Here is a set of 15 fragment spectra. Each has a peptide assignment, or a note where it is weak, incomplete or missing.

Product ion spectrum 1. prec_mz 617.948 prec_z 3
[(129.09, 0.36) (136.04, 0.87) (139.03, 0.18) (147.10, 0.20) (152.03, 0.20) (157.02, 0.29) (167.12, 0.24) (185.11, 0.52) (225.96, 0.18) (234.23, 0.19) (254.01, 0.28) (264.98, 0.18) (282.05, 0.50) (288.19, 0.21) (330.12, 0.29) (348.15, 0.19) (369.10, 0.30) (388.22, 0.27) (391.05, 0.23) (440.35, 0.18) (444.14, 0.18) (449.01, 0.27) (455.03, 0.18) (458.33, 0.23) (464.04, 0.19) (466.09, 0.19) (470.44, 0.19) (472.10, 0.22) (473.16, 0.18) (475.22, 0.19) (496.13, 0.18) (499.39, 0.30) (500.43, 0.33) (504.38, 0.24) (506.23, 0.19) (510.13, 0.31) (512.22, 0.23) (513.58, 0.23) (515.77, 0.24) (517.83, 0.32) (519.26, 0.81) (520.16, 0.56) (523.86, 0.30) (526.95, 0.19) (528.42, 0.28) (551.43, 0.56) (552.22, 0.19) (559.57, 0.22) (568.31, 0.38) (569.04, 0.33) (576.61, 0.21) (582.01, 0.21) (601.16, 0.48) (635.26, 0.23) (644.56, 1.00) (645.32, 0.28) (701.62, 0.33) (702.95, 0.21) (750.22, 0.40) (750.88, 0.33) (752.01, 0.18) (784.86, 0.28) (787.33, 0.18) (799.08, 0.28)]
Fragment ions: no ion series assigned
Plausible peptides: unidentified

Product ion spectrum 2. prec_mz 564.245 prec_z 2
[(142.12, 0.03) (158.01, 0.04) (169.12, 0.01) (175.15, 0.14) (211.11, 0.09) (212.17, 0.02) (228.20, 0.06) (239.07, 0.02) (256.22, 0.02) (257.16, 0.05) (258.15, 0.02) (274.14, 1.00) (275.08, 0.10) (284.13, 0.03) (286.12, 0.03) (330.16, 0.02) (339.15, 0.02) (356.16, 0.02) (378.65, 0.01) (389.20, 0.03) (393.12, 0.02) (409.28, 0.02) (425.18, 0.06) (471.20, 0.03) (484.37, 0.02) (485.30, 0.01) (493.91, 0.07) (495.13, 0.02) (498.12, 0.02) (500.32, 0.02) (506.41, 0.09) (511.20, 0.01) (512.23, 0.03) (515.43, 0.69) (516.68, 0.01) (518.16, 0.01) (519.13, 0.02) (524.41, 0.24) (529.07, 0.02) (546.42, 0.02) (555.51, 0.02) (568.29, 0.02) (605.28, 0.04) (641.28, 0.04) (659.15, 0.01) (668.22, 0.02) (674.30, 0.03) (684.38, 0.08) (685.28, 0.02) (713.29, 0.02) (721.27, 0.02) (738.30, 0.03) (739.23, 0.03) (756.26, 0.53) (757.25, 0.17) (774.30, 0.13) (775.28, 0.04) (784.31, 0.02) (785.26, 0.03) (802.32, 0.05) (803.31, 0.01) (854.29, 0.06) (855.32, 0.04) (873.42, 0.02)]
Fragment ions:
- y_1-NH3, 158.01
- y_1, 175.15
- b_2-NH3, 211.11
- b_2, 228.20
- y_2-NH3, 257.16
- y_2, 274.14
- b_3, 356.16
- y_3, 389.20
- b_4-H3PO4, 425.18
- b_5-H3PO4, 512.23
- precursor-H3PO4^2, 515.43
- y_5, 605.28
- b_6-H3PO4, 641.28
- y_6-H3PO4, 674.30
- b_6, 739.23
- b_7-H3PO4, 756.26
- b_7-H3PO4 iso1, 757.25
- y_7-H3PO4, 802.32
- y_7-H3PO4 iso1, 803.31
- b_7, 854.29
Plausible peptides:
#1 ARQS(ph)SEDVR (confidence 85%)
#2 ARQSS(ph)EDVR (confidence 15%)
Protein match: Ephrin type-A receptor 2 (Epha2, Q03145)

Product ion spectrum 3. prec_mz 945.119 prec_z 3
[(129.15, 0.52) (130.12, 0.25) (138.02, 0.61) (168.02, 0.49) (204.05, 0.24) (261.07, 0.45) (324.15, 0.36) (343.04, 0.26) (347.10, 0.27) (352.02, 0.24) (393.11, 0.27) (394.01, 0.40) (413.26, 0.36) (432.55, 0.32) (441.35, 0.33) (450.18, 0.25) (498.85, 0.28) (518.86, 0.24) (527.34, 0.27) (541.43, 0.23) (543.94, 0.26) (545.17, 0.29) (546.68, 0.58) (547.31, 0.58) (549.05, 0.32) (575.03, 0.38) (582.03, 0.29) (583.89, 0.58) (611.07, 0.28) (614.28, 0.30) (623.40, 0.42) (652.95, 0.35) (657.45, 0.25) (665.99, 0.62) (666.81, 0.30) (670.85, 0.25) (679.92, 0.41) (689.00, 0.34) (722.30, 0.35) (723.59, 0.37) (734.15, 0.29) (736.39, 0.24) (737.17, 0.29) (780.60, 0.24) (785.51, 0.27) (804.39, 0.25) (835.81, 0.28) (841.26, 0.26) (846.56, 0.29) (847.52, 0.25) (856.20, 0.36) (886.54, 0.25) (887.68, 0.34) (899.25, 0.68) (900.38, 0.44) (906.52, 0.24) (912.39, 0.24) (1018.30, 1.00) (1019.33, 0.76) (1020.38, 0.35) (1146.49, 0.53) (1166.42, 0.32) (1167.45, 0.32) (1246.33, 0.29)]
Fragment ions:
- a_1 or y_1-H2O, 129.15
- y_2, 261.07
- b_6^2, 343.04
- b_7^2, 393.11
- b_8^2, 450.18
- b_9^2, 498.85
- b_5, 547.31
- b_11-H3PO4^2, 583.89
- y_11^2, 623.40
- y_12-H2O^2, 670.85
- y_12^2, 679.92
- b_13-H3PO4^2, 689.00
- y_13^2, 736.39
- b_8, 899.25
- b_8 iso1, 900.38
- precursor-H3PO4^3, 912.39
- y_9, 1018.30
- y_9 iso1, 1019.33
- y_10, 1146.49
- b_11-H3PO4, 1166.42
- b_11-H2O, 1246.33
Plausible peptides:
#1 RTSSDHTNPTS(ph)PLLVKPSDLSEENK via the M+1 peak (confidence 90%)
#2 RTSSDHTNPT(ph)SPLLVKPSDLSEENK via the M+1 peak (confidence 5%)
Protein match: RalBP1-associated Eps domain-containing protein 1 (Reps1, O54916)

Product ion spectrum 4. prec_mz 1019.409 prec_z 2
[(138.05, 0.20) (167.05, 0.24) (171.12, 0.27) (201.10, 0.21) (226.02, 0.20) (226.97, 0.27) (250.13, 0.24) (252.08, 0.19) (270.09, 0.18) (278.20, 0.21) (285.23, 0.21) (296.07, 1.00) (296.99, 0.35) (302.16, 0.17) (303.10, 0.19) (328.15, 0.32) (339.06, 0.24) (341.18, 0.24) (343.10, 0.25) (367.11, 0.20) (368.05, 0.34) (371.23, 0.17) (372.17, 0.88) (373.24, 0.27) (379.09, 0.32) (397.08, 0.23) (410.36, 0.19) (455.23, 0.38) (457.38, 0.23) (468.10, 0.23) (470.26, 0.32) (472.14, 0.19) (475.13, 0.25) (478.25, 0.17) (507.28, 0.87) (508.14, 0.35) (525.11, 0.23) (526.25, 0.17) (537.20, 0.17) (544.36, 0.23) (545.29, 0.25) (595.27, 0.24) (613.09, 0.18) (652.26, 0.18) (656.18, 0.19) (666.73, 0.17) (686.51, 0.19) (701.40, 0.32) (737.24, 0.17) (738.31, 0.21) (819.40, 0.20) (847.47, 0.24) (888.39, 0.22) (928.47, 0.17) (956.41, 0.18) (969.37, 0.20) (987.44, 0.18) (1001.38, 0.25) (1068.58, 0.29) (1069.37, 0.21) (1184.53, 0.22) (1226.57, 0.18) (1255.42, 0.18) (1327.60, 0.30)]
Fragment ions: no ion series assigned
Plausible peptides: no confident match

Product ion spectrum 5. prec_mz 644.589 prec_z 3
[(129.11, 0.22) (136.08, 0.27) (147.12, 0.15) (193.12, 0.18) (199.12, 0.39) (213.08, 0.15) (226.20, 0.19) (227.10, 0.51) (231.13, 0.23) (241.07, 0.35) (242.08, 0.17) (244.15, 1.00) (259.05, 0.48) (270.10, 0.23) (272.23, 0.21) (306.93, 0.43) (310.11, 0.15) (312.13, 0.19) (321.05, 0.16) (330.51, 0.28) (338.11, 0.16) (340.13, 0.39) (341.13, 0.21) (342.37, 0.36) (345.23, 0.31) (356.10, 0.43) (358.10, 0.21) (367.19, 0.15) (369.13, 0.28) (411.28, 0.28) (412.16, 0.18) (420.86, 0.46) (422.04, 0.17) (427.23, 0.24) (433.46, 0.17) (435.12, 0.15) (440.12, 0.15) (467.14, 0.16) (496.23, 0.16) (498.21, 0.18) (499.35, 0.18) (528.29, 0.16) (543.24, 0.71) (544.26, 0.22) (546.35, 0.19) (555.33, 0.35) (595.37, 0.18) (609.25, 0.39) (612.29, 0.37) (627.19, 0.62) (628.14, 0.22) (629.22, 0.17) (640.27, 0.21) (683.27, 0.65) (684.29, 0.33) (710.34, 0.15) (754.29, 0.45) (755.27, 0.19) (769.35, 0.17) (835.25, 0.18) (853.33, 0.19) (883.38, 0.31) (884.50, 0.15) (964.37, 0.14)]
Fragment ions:
- y_1-H2O, 129.11
- y_1, 147.12
- y_2-H2O, 226.20
- a_2, 231.13
- b_2-H2O, 241.07
- y_2, 244.15
- b_2, 259.05
- y_5^2, 272.23
- b_3-H2O, 340.13
- y_7-H3PO4^2, 342.37
- y_3, 345.23
- b_3, 358.10
- b_5-H3PO4, 498.21
- y_5, 543.24
- y_5 iso1, 544.26
- y_11-H3PO4^2 or y_10^2, 555.33
- precursor-H3PO4^3, 612.29
- b_6-H3PO4, 627.19
- b_6-H3PO4 iso1, 628.14
- y_7-H3PO4, 683.27
- y_7-H3PO4 iso1, 684.29
- y_6, 710.34
- b_8-H3PO4 or y_16-H3PO4^2, 853.33
Plausible peptides:
#1 EEVAS(ph)EPEEAAS(ph)PTTPK (confidence 98%)
Protein match: Nucleolar protein 56 (Nop56, Q9D6Z1)

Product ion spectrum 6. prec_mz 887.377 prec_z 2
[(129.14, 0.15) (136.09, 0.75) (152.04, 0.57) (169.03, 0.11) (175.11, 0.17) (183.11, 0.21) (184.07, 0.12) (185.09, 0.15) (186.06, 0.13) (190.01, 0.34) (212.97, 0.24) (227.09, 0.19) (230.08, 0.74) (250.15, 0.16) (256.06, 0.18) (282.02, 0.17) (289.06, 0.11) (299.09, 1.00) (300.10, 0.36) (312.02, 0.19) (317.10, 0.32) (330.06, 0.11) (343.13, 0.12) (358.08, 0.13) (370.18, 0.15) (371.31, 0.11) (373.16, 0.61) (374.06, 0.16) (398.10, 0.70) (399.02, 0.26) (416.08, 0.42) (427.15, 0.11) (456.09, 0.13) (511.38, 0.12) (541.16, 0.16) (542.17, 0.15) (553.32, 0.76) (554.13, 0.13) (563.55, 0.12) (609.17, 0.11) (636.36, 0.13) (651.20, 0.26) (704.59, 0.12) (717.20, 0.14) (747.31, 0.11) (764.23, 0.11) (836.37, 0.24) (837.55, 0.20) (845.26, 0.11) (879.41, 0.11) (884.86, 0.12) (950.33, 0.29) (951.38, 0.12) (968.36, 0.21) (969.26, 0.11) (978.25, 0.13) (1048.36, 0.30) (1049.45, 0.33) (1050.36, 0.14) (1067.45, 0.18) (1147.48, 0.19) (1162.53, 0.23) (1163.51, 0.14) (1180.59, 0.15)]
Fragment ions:
- y_1, 175.11
- b_2-NH3, 212.97
- b_2, 230.08
- a_3, 289.06
- b_3-H2O, 299.09
- b_3, 317.10
- y_3, 373.16
- y_3 iso1, 374.06
- b_4-H2O, 398.10
- b_4, 416.08
- y_5-H3PO4, 553.32
- y_4, 554.13
- y_5, 651.20
- y_9-H3PO4, 1048.36
- y_10-H3PO4, 1147.48
Plausible peptides:
#1 NDSVIVADQT(ph)PT(ph)PTR (confidence 95%)
Protein match: Cyclic AMP-dependent transcription factor ATF-2 (Atf2, P16951)

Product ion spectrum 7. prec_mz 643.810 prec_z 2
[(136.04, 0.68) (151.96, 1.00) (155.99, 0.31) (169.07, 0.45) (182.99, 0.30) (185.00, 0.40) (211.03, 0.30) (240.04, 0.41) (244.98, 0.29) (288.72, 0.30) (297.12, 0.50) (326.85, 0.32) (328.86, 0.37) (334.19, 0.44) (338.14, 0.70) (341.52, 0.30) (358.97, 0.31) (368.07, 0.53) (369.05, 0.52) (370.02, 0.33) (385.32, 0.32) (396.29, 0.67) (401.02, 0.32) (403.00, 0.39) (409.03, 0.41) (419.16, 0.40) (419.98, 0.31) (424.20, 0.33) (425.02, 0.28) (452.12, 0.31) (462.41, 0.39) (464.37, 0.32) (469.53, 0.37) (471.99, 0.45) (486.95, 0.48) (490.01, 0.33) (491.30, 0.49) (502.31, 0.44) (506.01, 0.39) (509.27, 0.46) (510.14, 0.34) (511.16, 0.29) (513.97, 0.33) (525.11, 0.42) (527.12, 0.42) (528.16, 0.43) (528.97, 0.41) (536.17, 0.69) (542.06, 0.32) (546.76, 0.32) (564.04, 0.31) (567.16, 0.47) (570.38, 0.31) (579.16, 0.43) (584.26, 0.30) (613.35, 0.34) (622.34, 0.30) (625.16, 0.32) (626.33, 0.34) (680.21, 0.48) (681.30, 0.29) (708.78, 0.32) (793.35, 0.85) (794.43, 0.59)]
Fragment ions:
- Imm-Y, 136.04
- b_3-H3PO4, 240.04
- b_4-H3PO4, 297.12
- y_2, 338.14
- b_6-H3PO4, 509.27
- y_5, 567.16
- b_7-H3PO4, 622.34
- y_6, 680.21
- y_7, 793.35
Plausible peptides:
#1 GS(ph)LGVLLGGDYR (confidence 99%)
Protein match: Angiomotin (Amot, Q8VHG2)

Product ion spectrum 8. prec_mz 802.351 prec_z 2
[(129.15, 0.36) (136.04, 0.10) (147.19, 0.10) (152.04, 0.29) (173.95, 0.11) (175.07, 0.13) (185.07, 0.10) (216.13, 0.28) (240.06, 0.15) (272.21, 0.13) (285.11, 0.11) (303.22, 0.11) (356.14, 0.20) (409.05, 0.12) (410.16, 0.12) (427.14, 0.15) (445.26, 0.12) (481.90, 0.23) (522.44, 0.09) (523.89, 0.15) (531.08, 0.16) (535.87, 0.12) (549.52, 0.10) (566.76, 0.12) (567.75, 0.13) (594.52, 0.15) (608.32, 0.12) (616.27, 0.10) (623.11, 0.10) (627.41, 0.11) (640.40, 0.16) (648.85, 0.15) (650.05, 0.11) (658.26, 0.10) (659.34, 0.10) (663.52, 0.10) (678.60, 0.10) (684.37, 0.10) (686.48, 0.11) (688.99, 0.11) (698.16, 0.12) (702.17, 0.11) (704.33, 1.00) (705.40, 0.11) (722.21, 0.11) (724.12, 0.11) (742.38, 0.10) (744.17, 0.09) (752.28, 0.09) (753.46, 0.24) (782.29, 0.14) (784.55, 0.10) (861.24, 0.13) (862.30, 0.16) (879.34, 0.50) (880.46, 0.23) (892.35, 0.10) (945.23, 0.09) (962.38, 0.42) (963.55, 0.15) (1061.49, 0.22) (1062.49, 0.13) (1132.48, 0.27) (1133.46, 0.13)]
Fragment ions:
- y_1, 175.07
- b_2, 216.13
- b_3-H2O, 285.11
- b_3, 303.22
- b_4-H2O, 356.14
- b_5-H2O, 427.14
- b_5, 445.26
- y_6, 608.32
- b_7-H3PO4, 627.41
- precursor-H3PO4^2, 753.46
- y_8, 782.29
- y_9-NH3, 862.30
- y_9, 879.34
- y_9 iso1, 880.46
- b_9-NH3, 892.35
- y_10-H3PO4, 962.38
- y_10-H3PO4 iso1, 963.55
- y_11-H3PO4, 1061.49
- y_11-H3PO4 iso1, 1062.49
- y_12-H3PO4, 1132.48
- y_12-H3PO4 iso1, 1133.46
Plausible peptides:
#1 SQSAAVT(ph)PSSSTSSAR (confidence 98%)
Protein match: Proteasomal ubiquitin receptor ADRM1 (Adrm1, Q9JKV1)

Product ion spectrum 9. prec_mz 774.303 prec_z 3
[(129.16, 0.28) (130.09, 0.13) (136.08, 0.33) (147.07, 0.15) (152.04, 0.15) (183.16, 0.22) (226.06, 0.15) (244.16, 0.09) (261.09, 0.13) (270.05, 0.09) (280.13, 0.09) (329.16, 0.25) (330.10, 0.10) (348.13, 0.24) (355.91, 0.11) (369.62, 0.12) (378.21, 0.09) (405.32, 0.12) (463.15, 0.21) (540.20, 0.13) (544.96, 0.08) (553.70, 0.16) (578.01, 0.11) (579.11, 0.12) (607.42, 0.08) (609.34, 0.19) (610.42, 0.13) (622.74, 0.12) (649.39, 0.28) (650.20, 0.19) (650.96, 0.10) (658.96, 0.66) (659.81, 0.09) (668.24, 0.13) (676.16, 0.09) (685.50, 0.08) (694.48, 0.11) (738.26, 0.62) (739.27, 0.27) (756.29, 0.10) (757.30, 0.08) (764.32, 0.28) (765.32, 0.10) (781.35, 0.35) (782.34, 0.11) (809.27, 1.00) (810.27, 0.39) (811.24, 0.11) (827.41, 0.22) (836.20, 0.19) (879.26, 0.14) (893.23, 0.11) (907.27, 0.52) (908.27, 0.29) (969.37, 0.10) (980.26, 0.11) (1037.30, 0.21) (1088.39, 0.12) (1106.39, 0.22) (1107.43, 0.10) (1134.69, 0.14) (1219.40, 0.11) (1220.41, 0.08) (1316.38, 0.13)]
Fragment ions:
- y_1, 147.07
- y_2, 261.09
- b_3, 329.16
- y_3, 348.13
- b_7-H3PO4^2, 369.62
- b_8-H3PO4^2, 405.32
- y_4, 463.15
- b_5, 540.20
- y_11-H3PO4^2, 553.70
- b_6-H3PO4, 609.34
- b_12-H3PO4^2, 622.74
- y_13-H3PO4^2 or y_12^2, 658.96
- y_14-H3PO4^2, 694.48
- b_7-H3PO4, 738.26
- b_7-H3PO4 iso1, 739.27
- y_7, 764.32
- y_7 iso1, 765.32
- b_8-H3PO4, 809.27
- b_8-H3PO4 iso1, 810.27
- b_7, 836.20
- y_8, 893.23
- b_8, 907.27
- b_8 iso1, 908.27
- y_9, 980.26
- y_10, 1037.30
- b_20^2, 1088.39
- y_11-H3PO4, 1106.39
- y_11-H3PO4 iso1, 1107.43
- y_12-H3PO4, 1219.40
- y_12-H3PO4 iso1, 1220.41
Plausible peptides:
#1 TARPNS(ph)EAPLS(ph)GSEDADDSNK (confidence 95%)
Protein match: Eukaryotic translation initiation factor 5B (Eif5b, Q05D44)

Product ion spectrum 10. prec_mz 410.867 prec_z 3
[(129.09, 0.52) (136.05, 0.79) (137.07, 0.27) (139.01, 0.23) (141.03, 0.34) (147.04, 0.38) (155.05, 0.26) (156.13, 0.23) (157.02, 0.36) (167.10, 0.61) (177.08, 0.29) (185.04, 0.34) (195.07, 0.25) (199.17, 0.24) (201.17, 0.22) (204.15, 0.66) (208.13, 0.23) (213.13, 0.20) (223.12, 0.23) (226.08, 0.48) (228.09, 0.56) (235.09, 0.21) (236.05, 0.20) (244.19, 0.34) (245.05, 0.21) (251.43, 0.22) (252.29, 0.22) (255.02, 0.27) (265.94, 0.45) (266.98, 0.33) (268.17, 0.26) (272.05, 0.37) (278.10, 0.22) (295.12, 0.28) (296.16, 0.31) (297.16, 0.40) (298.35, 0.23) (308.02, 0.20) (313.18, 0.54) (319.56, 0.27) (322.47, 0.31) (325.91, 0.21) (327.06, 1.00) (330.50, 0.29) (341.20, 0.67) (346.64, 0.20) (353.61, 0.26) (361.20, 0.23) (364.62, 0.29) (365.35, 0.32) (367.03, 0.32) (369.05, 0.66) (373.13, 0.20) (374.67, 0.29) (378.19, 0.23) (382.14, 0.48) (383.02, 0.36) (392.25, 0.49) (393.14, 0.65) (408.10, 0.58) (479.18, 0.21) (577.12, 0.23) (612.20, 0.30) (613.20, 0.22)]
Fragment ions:
- a_1 or y_1-H2O, 129.09
- y_1, 147.04
- y_2, 204.15
- b_2, 228.09
- b_3-H3PO4, 297.16
- a_3, 367.03
- y_4, 408.10
Plausible peptides:
#1 RAS(ph)LSDIGFGK (confidence 50%)
#2 RASLS(ph)DIGFGK (confidence 45%)
Protein match: Cyclin-dependent kinase 18 (Cdk18, Q04899)

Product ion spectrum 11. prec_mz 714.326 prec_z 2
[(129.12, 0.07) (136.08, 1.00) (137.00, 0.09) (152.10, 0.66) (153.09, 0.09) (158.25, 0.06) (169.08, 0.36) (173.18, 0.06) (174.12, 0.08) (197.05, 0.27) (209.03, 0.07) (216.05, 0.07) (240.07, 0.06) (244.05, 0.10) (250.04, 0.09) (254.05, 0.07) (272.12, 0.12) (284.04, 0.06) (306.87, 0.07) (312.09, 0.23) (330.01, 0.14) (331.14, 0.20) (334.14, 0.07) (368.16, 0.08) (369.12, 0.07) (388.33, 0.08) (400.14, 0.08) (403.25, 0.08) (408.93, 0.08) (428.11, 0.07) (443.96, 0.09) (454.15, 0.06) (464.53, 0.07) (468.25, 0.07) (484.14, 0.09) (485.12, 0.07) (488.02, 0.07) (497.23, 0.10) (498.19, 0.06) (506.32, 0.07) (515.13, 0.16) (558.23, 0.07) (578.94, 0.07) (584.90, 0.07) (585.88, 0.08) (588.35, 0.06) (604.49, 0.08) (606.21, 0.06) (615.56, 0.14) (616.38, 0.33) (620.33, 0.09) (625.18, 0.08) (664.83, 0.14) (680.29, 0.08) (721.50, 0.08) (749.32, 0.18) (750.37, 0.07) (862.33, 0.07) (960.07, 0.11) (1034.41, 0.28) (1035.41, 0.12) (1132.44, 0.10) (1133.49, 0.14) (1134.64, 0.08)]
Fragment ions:
- y_1-H2O, 129.12
- a_2, 169.08
- b_2, 197.05
- y_2-H2O, 216.05
- y_3, 331.14
- y_7-H3PO4^2, 388.33
- y_4-H3PO4, 400.14
- b_5, 468.25
- y_5-H3PO4, 515.13
- y_11^2, 616.38
- y_12^2, 664.83
- y_8-H3PO4, 862.33
- y_10-H3PO4, 1034.41
- y_10-H3PO4 iso1, 1035.41
- y_10, 1132.44
- y_11-H3PO4, 1133.49
- y_11-H3PO4 iso1, 1134.64
Plausible peptides:
#1 VPVGDSFLDS(ph)PSK (confidence 95%)
Protein match: Supervillin (Svil, Q8K4L3)

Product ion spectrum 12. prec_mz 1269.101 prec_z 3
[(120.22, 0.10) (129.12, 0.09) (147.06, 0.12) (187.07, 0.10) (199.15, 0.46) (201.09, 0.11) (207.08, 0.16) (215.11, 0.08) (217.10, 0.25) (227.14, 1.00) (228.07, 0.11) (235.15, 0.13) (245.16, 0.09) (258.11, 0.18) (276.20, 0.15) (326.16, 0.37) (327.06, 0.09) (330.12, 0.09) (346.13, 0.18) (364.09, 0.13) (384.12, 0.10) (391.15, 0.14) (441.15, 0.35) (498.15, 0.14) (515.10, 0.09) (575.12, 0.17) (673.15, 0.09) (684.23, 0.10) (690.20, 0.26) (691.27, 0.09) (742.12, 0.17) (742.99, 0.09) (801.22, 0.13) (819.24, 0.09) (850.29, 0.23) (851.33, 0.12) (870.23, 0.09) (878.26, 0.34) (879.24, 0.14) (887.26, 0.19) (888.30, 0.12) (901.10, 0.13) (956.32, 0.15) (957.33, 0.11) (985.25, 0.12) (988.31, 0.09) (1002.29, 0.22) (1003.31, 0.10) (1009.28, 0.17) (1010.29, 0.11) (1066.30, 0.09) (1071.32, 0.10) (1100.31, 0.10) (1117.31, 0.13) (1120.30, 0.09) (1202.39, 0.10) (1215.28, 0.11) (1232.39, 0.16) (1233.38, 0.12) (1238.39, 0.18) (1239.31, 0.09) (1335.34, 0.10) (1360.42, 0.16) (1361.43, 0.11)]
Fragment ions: no ion series assigned
Plausible peptides: not identified

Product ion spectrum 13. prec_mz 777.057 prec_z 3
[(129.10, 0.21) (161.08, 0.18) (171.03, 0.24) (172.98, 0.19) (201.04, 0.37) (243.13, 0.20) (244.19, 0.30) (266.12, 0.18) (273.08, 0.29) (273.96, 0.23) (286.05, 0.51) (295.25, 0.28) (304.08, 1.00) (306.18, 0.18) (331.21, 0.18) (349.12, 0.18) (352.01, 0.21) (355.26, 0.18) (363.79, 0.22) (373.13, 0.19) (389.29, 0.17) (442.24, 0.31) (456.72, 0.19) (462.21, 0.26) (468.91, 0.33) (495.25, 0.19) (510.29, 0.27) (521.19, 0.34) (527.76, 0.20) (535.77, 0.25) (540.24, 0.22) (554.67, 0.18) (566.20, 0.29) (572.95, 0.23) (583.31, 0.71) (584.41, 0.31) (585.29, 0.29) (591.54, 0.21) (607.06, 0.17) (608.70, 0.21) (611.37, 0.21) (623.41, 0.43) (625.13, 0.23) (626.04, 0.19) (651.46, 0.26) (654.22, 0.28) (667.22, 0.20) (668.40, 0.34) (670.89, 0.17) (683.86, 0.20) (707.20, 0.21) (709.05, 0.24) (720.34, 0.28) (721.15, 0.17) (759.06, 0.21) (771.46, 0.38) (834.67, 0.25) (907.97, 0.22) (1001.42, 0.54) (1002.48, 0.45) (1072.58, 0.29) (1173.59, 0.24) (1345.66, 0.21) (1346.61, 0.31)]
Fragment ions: no ion series assigned
Plausible peptides: no peptide assigned

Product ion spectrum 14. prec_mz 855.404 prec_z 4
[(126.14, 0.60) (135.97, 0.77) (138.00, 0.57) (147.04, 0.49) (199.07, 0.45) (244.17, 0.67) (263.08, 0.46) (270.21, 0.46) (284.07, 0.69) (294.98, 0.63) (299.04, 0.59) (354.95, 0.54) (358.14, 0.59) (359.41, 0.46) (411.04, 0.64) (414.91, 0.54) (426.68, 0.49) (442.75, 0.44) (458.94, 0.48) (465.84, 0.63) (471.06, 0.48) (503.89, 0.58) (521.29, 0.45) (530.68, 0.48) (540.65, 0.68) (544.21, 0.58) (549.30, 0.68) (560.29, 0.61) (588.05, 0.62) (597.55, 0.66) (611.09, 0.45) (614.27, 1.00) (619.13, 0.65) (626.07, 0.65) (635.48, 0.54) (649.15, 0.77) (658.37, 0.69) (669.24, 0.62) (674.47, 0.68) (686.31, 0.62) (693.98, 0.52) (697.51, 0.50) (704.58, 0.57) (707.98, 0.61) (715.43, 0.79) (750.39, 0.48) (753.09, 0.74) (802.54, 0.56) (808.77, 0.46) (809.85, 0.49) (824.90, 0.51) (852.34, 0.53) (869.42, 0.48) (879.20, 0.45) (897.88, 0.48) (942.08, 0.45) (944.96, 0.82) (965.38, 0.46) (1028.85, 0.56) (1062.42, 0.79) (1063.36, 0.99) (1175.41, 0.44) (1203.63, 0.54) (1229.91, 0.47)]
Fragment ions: no ion series assigned
Plausible peptides: unidentified

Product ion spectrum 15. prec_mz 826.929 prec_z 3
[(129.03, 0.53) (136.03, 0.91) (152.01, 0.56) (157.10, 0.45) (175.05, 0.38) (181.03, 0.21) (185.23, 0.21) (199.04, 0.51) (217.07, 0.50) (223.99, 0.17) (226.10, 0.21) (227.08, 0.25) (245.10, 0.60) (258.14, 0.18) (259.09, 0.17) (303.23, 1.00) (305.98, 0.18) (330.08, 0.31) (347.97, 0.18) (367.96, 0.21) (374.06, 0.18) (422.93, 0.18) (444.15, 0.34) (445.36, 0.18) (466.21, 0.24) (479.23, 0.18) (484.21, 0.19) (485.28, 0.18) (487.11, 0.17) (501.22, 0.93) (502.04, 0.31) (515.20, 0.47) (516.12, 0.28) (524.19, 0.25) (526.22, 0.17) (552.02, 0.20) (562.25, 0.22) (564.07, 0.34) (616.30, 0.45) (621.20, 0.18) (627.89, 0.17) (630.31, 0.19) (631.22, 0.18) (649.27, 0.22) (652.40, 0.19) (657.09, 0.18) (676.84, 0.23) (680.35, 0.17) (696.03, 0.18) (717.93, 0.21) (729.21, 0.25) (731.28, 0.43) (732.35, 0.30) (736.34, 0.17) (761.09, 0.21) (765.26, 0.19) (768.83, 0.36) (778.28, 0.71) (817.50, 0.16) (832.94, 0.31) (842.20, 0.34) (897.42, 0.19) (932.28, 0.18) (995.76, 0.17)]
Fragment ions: no ion series assigned
Plausible peptides: no confident match

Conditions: The sample analysed here came from Mus musculus. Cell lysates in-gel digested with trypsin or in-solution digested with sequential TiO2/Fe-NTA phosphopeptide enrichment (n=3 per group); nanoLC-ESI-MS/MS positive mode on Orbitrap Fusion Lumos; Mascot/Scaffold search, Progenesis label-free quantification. These spectra were measured on Orbitrap Fusion Lumos. Low-resolution MS/MS; allow 0.5 m/z on fragment masses.